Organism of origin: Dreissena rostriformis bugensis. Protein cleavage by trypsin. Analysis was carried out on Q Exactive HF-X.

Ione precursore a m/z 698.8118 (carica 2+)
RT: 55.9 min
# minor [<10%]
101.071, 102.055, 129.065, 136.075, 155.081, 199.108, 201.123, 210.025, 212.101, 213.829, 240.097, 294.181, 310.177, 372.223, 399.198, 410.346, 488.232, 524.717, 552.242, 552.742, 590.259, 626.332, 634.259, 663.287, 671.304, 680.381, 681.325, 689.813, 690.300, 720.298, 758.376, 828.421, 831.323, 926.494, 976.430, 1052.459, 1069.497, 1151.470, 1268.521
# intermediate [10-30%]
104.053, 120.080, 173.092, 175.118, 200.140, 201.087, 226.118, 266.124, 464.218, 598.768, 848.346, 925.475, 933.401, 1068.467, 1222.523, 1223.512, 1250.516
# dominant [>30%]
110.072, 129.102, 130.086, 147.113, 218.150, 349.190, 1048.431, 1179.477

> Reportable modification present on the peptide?
No, nothing to report.

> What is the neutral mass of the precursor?
Taking the proton mass 1.00728 off the m/z and then multiplying by 2 gives 1395.609 Da.

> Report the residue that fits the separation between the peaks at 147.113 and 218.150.
For a gap of 71.037, the match is alanine (A), with residue mass 71.037.

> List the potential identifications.
- AEQGERFDDMAK (99%)

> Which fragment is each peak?
m/z 101.071: imm. Q
m/z 102.055: imm. E
m/z 104.053: imm. M
m/z 120.080: imm. F
m/z 129.102: y1-18
m/z 130.086: y1-17
m/z 147.113: y1
m/z 173.092: a2
m/z 200.140: y2-18
m/z 201.087: b2
m/z 201.123: y2-17
m/z 218.150: y2
m/z 349.190: y3
m/z 464.218: y4
m/z 524.717: b9^2
m/z 590.259: y10-17^2
m/z 598.768: y10^2
m/z 663.287: y11^2
m/z 671.304: b6
m/z 689.813: prec-18^2
m/z 690.300: prec-17^2
m/z 933.401: b8
m/z 1048.431: b9
m/z 1068.467: y9
m/z 1151.470: a10
m/z 1179.477: b10
m/z 1250.516: b11